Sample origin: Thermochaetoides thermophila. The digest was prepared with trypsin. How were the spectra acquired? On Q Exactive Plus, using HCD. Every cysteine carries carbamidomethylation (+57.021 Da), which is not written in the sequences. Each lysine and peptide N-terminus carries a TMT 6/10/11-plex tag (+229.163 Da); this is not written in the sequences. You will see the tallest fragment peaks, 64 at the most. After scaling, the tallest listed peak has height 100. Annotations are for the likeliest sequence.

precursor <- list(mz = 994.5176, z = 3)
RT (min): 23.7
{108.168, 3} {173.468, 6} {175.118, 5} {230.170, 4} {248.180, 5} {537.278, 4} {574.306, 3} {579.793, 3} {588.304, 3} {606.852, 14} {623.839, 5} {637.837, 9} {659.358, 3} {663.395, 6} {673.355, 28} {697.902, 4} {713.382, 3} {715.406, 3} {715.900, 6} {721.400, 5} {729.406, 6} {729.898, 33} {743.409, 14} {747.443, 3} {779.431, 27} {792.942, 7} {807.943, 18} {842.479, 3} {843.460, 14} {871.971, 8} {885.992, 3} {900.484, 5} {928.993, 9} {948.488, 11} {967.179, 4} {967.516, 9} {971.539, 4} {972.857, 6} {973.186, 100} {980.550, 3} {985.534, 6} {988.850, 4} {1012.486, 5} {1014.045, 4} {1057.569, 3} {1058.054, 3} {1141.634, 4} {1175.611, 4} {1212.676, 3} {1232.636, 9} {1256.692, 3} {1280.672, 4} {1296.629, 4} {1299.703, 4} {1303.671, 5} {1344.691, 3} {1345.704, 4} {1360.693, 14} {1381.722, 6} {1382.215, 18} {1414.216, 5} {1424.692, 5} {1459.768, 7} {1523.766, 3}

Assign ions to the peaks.
175.118 [y1 +R], 537.278 [y4 +QYA], 721.400 [y6 +AI], 1012.486 [y9 +GSM(ox)], 1296.629 [y13], 1424.692 [y15 +GA], 1523.766 [y16 +V], 574.306 [b4], 588.304 [b9^2], 637.837 [b10^2 +V], 1345.704 [b11 +A], 673.355 [b11^2], 729.898 [b12^2 +I], 779.431 [b13^2 +V], 807.943 [b14^2 +G], 843.460 [b15^2 +A], 871.971 [b16^2 +G], 900.484 [b17^2 +G], 928.993 [b18^2 +G], 985.534 [b19^2 +L], 1014.045 [b20^2 +G], 1057.569 [b21^2 +S], 948.488 [y9-64], 1175.611 [y12-64], 1232.636 [y13-64], 1360.693 [y15-64], 1459.768 [y16-64], 1303.671 [y27-17^2], 713.382 [b5-17], 579.793 [b9-17^2], 973.186 [precursor-64^3], 988.850 [precursor-17^3], 230.170 [whole tag]

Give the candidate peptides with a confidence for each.
  ESGARPGQYVAIVGAGGGLGSM(ox)AIQYAR [99%]